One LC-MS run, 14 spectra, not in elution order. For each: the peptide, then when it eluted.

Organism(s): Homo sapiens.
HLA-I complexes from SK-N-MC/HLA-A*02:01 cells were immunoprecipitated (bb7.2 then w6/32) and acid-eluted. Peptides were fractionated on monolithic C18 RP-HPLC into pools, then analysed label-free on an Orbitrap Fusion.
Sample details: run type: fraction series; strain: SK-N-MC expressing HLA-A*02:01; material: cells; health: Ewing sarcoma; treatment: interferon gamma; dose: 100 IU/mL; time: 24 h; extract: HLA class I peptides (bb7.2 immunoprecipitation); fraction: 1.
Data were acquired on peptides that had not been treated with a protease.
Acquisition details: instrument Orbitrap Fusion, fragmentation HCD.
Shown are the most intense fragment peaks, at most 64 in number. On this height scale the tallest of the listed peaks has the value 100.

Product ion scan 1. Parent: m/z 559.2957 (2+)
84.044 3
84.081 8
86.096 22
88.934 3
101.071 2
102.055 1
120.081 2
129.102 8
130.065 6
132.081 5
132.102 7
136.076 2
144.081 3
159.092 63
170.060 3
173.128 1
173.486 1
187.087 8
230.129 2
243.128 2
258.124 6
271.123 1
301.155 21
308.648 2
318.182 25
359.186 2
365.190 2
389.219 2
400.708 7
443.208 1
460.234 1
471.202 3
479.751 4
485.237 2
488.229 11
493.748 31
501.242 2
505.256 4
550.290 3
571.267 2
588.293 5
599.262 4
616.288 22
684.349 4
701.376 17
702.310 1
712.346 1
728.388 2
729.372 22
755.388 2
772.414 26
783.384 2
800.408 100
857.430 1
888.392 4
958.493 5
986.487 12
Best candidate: RMAEQLAWL - 99%
Fragment ions:
800.41 → b7
159.09 → imm. W
493.75 → b8++
772.41 → a7
318.18 → y2
729.37 → b6
616.29 → b5
86.10 → imm. L/I
701.38 → a6
986.49 → b8
488.23 → b4
132.10 → y1
400.71 → b7++
258.12 → internal-AW
958.49 → a8
588.29 → a5
599.26 → b5-NH3
471.20 → b4-NH3
84.04 → imm. E-H2O
550.29 → p-H2O++
365.19 → b6++
389.22 → y3
101.07 → imm. Q
230.13 → internal-AW-CO
308.65 → b5++
485.24 → b8-NH3++
359.19 → b3
783.38 → b7-NH3
712.35 → b6-NH3
460.23 → a4
271.12 → b2-NH3
102.06 → imm. E
Eluted at 79.6 min

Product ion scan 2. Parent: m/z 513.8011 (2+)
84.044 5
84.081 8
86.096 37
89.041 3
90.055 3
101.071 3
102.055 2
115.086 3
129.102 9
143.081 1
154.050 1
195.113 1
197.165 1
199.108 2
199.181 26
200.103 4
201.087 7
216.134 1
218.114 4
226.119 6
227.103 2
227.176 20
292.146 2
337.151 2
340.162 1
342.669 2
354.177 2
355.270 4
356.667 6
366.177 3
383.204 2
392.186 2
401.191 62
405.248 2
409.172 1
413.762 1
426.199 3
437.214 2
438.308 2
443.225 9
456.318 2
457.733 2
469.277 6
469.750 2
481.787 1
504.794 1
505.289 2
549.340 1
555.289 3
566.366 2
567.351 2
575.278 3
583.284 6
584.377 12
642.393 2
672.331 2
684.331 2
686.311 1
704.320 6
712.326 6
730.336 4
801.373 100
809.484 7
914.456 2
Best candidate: KLLTQPQQA - 99%
Fragment ions:
86.10 → imm. L/I
584.38 → b5
443.23 → y4
84.08 → imm. K-NH3
201.09 → y2-NH3
809.48 → b7
469.28 → b8++
84.04 → imm. Q-NH3
200.10 → y2-H2O
218.11 → y2
355.27 → b3
426.20 → y4-NH3
101.07 → imm. Q
90.06 → y1
567.35 → b5-NH3
505.29 → p-NH3++
354.18 → internal-QPQ
456.32 → b4
672.33 → y6
438.31 → b4-H2O
405.25 → b7++
566.37 → b5-H2O
504.79 → p-H2O++
Eluted at 32.5 min

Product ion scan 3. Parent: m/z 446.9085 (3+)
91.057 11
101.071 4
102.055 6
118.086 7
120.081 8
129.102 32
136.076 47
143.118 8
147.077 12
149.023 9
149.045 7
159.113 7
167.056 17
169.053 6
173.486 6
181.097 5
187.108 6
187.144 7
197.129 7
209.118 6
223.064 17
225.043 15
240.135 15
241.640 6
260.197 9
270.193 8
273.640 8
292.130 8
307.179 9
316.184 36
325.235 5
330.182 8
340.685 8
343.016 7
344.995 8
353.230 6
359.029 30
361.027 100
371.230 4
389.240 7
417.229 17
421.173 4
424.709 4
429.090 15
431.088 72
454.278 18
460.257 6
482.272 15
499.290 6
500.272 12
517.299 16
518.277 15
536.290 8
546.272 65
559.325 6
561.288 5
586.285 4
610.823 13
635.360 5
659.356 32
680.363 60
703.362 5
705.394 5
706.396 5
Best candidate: RLM[Oxidation]EIYQEKL - 99%
Fragment ions:
546.27 → b4
680.36 → y5
136.08 → imm. Y
659.36 → b5
417.23 → b3
517.30 → y4
482.27 → b4-CH4SO
518.28 → a4
500.27 → y4-NH3
260.20 → y2
340.69 → y5++
270.19 → b2
273.64 → b4++
330.18 → b5++
389.24 → y3
499.29 → y4-H2O
353.23 → b3-CH4SO
209.12 → b3++
102.06 → imm. E
101.07 → imm. Q
371.23 → y3-H2O
421.17 → internal-YQE
Eluted at 47.9 min

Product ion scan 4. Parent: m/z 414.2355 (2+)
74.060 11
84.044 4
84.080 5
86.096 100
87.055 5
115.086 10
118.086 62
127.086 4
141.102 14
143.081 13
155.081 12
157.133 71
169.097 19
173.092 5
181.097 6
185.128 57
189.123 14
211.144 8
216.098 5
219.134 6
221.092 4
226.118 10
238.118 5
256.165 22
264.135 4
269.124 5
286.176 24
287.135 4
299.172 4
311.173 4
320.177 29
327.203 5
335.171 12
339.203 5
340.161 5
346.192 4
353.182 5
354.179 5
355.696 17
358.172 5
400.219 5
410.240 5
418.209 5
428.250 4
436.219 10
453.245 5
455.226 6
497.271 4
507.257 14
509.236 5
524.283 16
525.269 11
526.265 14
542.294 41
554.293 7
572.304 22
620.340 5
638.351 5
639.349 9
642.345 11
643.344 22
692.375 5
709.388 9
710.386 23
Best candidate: ALAATNPAV - 99%
Fragment ions:
86.10 → imm. L/I
157.13 → a2
118.09 → y1
185.13 → b2
542.29 → b6
286.18 → y3
710.39 → b8
256.17 → b3
643.34 → y7
572.30 → y6
169.10 → internal-PA
524.28 → b6-H2O
189.12 → y2
141.10 → internal-PA-CO
143.08 → internal-AA
155.08 → internal-AT-H2O
525.27 → b6-NH3
74.06 → imm. T
115.09 → internal-AA-CO
639.35 → b7
554.29 → y6-H2O
87.06 → imm. N
358.17 → internal-AATN
400.22 → y4
173.09 → internal-AT
269.12 → internal-ATN-H2O
692.38 → b8-H2O
216.10 → internal-TN
410.24 → b5-H2O
327.20 → b4
287.14 → internal-ATN
428.25 → b5
Likely co-fragmented peptide: IAPGPTTAV, charge 2, m/z 413.74; its peaks: b4 339.20, b7 638.35, y7 642.35, b8 709.39
Eluted at 46.0 min

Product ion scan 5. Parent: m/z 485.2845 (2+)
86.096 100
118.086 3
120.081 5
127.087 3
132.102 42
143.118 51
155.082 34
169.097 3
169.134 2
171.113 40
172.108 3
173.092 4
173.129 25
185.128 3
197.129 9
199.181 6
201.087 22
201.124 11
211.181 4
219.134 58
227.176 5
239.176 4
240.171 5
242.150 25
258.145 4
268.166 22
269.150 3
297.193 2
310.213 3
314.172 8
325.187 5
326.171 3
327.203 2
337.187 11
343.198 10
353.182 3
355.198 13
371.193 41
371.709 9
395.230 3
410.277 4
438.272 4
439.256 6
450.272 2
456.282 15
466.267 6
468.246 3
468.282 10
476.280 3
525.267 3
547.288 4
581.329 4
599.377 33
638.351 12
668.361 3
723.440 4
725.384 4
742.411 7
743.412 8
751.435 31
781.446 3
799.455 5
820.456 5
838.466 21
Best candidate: GLAEIPGLSI - 99%
Fragment ions:
86.10 → imm. L/I
219.13 → y2
143.12 → a2
132.10 → y1
371.19 → b4
171.11 → b2
155.08 → internal-PG
599.38 → y6
751.44 → b8
242.15 → b3
268.17 → internal-IPG
201.09 → internal-AE
838.47 → b9
355.20 → internal-PGLS
638.35 → b7
201.12 → y2-H2O
343.20 → a4
468.28 → y5-H2O
314.17 → internal-LAE
466.27 → b5-H2O
820.46 → b9-H2O
799.46 → y8
173.09 → internal-AE-CO
258.15 → internal-GLS
723.44 → a8
581.33 → b6
353.18 → b4-H2O
127.09 → internal-PG-CO
185.13 → internal-LA
781.45 → y8-H2O
476.28 → p-H2O++
Eluted at 100.4 min

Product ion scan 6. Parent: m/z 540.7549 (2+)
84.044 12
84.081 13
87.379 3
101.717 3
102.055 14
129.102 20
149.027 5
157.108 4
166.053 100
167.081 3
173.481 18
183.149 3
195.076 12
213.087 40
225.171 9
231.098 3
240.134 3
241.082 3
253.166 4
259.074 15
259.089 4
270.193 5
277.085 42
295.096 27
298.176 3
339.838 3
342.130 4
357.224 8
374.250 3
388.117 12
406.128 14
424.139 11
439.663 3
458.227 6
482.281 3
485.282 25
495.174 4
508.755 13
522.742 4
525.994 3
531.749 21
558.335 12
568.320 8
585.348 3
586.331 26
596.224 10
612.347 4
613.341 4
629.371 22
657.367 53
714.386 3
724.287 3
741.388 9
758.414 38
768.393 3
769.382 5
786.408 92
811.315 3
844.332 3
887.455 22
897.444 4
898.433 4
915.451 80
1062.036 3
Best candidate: RLSQTAEEM[Oxidation] - 99%
Fragment ions:
166.05 → y1
786.41 → b7
915.45 → b8
657.37 → b6
277.09 → y2-H2O
758.41 → a7
295.10 → y2
586.33 → b5
485.28 → b4
629.37 → a6
887.46 → a8
531.75 → p-H2O++
102.06 → imm. E
406.13 → y3-H2O
508.76 → p-CH4SO++
558.34 → a5
84.04 → imm. E-H2O
424.14 → y3
596.22 → y5
568.32 → b5-H2O
357.22 → b3
458.23 → b8++
769.38 → b7-NH3
270.19 → b2
897.44 → b8-H2O
253.17 → b2-NH3
495.17 → y4
898.43 → b8-NH3
768.39 → b7-H2O
724.29 → y6
811.32 → y7
231.10 → y2-CH4SO
Eluted at 21.6 min

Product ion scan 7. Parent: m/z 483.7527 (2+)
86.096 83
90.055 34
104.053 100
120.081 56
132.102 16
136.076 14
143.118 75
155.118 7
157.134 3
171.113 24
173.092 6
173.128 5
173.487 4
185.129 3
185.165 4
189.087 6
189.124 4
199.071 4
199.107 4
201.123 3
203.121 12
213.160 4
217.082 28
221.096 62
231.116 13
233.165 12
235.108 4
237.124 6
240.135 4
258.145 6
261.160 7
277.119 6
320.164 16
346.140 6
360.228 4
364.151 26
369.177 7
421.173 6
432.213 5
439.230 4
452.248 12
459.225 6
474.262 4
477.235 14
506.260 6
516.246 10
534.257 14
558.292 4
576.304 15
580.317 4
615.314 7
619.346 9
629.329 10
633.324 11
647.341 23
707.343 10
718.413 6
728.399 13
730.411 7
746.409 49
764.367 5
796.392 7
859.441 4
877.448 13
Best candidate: GISEFIVMA - 99%
Fragment ions:
104.05 → imm. M
86.10 → imm. L/I
143.12 → a2
221.10 → y2
120.08 → imm. F
746.41 → b7
90.06 → y1
217.08 → internal-SE
364.15 → internal-SEF
171.11 → b2
647.34 → b6
320.16 → y3
534.26 → b5
477.24 → internal-ISEF
231.12 → internal-VM
728.40 → b7-H2O
877.45 → b8
233.17 → internal-FI-CO
203.12 → internal-VM-CO
516.25 → b5-H2O
629.33 → b6-H2O
619.35 → a6
261.16 → internal-FI
369.18 → b4-H2O
796.39 → y7
718.41 → a7
258.15 → b3
506.26 → a5
189.09 → internal-SE-CO
277.12 → internal-EF
346.14 → internal-SEF-H2O
173.13 → internal-IS-CO
240.14 → b3-H2O
580.32 → y5
859.44 → b8-H2O
199.07 → internal-SE-H2O
360.23 → internal-FIV
185.17 → internal-IV-CO
213.16 → internal-IV
201.12 → internal-IS
Eluted at 99.0 min

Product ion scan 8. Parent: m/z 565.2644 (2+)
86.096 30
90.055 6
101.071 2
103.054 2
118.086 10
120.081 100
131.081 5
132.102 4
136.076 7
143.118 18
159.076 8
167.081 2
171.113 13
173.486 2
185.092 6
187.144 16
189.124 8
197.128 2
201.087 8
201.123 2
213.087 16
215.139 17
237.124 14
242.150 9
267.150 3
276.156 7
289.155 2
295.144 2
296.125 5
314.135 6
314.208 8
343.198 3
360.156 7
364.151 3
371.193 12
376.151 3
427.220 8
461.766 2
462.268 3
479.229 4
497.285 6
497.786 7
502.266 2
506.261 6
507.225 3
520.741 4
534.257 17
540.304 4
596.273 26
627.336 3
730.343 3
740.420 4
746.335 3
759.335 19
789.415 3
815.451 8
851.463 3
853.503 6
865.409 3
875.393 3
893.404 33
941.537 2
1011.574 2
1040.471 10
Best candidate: GLAEYPDFFA - 99%
Fragment ions:
120.08 → imm. F
893.40 → b8
86.10 → imm. L/I
596.27 → y5
759.34 → y6
143.12 → a2
534.26 → b5
213.09 → internal-PD
237.12 → y2
171.11 → b2
371.19 → b4
1040.47 → b9
242.15 → b3
201.09 → internal-AE
360.16 → internal-PDF
136.08 → imm. Y
90.06 → y1
506.26 → a5
185.09 → internal-PD-CO
746.34 → b7
364.15 → internal-AEY
267.15 → internal-FF-CO
376.15 → internal-YPD
507.23 → internal-PDFF
865.41 → a8
875.39 → b8-H2O
343.20 → a4
295.14 → internal-FF
Likely co-fragmented peptide: TLVPSELISAV, charge 2, m/z 564.83; its peaks: y1 118.09, y2 189.12, b2 215.14, y3 276.16, b3 314.21, b6 627.34, b7 740.42, y8 815.45, b8 853.50, b10 1011.57
Eluted at 99.8 min

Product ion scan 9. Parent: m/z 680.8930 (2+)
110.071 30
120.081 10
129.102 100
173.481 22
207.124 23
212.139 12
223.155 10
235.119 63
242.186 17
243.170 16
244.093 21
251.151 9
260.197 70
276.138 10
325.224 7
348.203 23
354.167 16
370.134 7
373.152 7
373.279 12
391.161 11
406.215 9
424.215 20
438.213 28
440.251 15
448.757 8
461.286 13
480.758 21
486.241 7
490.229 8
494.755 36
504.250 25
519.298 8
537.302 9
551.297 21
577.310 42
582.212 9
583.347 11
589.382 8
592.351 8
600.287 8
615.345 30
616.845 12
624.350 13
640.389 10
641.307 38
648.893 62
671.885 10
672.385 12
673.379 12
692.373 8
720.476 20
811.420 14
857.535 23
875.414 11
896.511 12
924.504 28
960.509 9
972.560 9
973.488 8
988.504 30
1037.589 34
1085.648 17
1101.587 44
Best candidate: KM[Oxidation]LDHPHIIKL - 99%
Fragment ions:
260.20 → y2
235.12 → internal-HP
648.89 → p-CH4SO++
1101.59 → b9
577.31 → b5-CH4SO
641.31 → b5
494.76 → b8++
1037.59 → b9-CH4SO
988.50 → b8
615.35 → b10++
110.07 → imm. H
438.21 → b7++
924.50 → b8-CH4SO
504.25 → b4
857.54 → y7
207.12 → internal-HP-CO
348.20 → internal-PHI
551.30 → b9++
720.48 → y6
242.19 → y2-H2O
1085.65 → y9
243.17 → y2-NH3
440.25 → b4-CH4SO
811.42 → b7-CH4SO
461.29 → internal-PHII
672.39 → p-NH3++
616.85 → y10++
212.14 → b2-CH4SO
373.28 → y3
875.41 → b7
223.16 → internal-HI-CO
671.89 → p-H2O++
276.14 → b2
960.51 → a8
972.56 → y8
251.15 → internal-HI
589.38 → internal-PHIIK
486.24 → b4-H2O
325.22 → b3-CH4SO
Eluted at 43.5 min

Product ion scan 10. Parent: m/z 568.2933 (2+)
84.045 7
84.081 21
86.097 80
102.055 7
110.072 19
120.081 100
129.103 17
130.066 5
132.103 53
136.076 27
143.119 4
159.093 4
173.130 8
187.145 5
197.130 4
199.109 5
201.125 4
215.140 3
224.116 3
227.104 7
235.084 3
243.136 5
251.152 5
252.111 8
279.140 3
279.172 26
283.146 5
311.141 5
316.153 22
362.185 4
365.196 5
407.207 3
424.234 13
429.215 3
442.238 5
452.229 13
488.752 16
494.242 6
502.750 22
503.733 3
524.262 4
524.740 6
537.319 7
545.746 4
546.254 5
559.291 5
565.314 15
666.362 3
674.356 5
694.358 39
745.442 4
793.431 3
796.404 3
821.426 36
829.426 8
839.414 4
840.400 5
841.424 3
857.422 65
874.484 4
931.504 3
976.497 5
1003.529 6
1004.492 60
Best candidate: SLNHLEYFI - 99%
Fragment ions:
120.08 → imm. F
86.10 → imm. L/I
857.42 → b7
1004.49 → b8
132.10 → y1
694.36 → b6
821.43 → y6
136.08 → imm. Y
279.17 → y2
502.75 → b8++
110.07 → imm. H
565.31 → b5
452.23 → b4
424.23 → a4
252.11 → internal-NH
173.13 → a2
829.43 → a7
537.32 → a5
84.05 → imm. E-H2O
102.06 → imm. E
494.24 → b8-NH3++
283.15 → internal-YF-CO
251.15 → internal-HL
243.14 → internal-LE
559.29 → p-H2O++
311.14 → internal-YF
442.24 → y3
365.20 → internal-LNH
976.50 → a8
840.40 → b7-NH3
201.13 → b2
839.41 → b7-H2O
215.14 → internal-LE-CO
666.36 → a6
429.22 → b7++
224.12 → internal-NH-CO
Eluted at 80.4 min

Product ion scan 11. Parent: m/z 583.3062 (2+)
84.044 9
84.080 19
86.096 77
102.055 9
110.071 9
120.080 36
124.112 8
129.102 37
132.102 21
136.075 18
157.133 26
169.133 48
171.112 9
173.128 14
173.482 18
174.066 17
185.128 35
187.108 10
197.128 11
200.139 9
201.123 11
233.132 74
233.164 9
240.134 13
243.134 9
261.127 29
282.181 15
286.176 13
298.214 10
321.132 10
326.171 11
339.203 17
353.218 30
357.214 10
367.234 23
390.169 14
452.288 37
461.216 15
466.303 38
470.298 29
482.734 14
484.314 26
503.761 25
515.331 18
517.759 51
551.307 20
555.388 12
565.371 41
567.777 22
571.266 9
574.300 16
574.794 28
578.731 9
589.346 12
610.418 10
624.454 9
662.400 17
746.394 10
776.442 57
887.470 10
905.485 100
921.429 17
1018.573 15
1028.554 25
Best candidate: M[Oxidation]LENFRNLL - 99%
Fragment ions:
905.49 → y7
86.10 → imm. L/I
233.13 → a2
776.44 → y6
517.76 → b8++
120.08 → imm. F
261.13 → b2
574.79 → p-NH3++
132.10 → y1
551.31 → p-CH4SO++
515.33 → y4
921.43 → b7
662.40 → y5
574.30 → p-H2O++
1018.57 → y8
461.22 → b7++
390.17 → b3
326.17 → b3-CH4SO
197.13 → b2-CH4SO
887.47 → y7-H2O
102.06 → imm. E
243.13 → internal-LE
84.04 → imm. E-H2O
Eluted at 74.9 min

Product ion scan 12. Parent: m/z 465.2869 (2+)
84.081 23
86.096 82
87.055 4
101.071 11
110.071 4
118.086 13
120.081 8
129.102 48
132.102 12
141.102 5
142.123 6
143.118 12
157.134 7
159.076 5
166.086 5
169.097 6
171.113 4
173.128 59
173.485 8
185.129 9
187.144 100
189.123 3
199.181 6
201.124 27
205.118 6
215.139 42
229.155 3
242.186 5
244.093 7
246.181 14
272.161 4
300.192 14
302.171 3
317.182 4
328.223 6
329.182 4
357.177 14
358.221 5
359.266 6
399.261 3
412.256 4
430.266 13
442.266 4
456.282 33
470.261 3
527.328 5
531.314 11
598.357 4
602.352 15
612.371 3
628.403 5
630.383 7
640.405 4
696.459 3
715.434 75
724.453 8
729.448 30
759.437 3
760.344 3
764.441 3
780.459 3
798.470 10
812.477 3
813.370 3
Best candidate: TILAGDIKV - 99%
Fragment ions:
187.14 → a2
86.10 → imm. L/I
715.43 → y7
215.14 → b2
456.28 → b5
84.08 → imm. K-NH3
602.35 → y6
246.18 → y2
357.18 → internal-LAGD
118.09 → y1
531.31 → y5
185.13 → internal-LA
244.09 → internal-AGD
157.13 → internal-LA-CO
359.27 → y3
328.22 → b3
358.22 → y7++
242.19 → internal-IK
399.26 → b4
229.16 → y2-NH3
Eluted at 63.5 min

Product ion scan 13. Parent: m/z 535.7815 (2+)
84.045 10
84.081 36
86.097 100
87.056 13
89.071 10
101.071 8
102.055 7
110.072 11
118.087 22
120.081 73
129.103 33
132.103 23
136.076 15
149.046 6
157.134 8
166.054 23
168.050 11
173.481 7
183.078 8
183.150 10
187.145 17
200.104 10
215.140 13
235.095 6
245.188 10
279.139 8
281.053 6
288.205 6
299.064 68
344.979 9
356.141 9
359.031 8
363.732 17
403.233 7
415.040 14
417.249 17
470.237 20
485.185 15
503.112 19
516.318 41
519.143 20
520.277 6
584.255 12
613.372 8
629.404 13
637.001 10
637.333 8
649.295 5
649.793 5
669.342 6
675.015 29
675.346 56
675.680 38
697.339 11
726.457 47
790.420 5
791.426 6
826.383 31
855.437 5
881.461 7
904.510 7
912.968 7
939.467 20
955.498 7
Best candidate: SMHEVIELL - 99%
Fragment ions:
86.10 → imm. L/I
826.38 → b7
132.10 → y1
939.47 → b8
470.24 → b8++
485.19 → b4
584.26 → b5
110.07 → imm. H
697.34 → b6
84.05 → imm. E-H2O
245.19 → y2
356.14 → b3
102.06 → imm. E
669.34 → a6
Eluted at 81.8 min

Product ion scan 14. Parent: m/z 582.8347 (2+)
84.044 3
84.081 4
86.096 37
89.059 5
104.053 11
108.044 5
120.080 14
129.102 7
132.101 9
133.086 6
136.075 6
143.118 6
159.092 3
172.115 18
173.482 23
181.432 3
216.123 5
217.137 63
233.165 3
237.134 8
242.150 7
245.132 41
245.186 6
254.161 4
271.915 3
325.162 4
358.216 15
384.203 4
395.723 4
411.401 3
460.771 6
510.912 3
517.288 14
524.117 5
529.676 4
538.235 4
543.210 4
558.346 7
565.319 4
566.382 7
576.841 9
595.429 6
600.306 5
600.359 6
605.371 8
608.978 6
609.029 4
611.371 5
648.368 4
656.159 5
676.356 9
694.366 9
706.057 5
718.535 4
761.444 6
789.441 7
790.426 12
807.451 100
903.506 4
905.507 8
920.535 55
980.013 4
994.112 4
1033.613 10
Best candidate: MLLPRFFQL - 99%
Fragment ions:
807.45 → y6
217.14 → a2
920.54 → y7
245.13 → b2
86.10 → imm. L/I
358.22 → b3
120.08 → imm. F
517.29 → b8++
790.43 → y6-NH3
104.05 → imm. M
1033.61 → y8
676.36 → internal-PRFFQ
132.10 → y1
905.51 → b7
242.15 → y2-H2O
460.77 → y7++
611.37 → b5
903.51 → y7-NH3
254.16 → internal-PR
84.04 → imm. Q-NH3
Eluted at 104.4 min